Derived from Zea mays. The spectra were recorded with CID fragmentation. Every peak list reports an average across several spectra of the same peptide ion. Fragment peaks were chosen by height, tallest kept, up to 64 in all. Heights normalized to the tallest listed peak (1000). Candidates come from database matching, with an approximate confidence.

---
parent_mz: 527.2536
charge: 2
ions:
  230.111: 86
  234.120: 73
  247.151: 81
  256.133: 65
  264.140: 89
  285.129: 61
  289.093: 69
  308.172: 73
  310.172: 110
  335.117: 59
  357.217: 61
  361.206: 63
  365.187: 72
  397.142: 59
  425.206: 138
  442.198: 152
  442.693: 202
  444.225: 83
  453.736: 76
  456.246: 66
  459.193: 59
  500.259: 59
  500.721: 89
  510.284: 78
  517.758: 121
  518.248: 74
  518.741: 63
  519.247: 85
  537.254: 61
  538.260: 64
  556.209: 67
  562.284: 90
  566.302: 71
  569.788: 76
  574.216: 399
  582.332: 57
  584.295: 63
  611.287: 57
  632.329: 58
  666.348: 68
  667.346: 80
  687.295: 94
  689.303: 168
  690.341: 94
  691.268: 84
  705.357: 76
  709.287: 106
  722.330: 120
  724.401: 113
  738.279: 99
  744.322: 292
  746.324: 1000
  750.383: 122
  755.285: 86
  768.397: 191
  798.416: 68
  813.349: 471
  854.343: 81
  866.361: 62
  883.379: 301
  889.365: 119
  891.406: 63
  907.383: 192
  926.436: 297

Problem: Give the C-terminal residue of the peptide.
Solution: K (lysine).

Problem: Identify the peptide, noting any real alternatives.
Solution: GIHGYTDYK - 0.99

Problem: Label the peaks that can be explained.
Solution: 310.172 (y2), 689.303 (y5), 746.324 (y6), 883.379 (y7), 442.198 (y7^2), 308.172 (b3), 365.187 (b4), 744.322 (b7), 907.383 (b8), 866.361 (y7-NH3), 611.287 (b6-H2O), 889.365 (b8-H2O), 518.248 (prec-H2O^2), 518.741 (prec-NH3^2), 459.193 (int. HGYT)

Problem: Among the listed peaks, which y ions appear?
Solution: y2, y5, y6 and y7.

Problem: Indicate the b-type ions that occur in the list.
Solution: b3, b4, b7 and b8.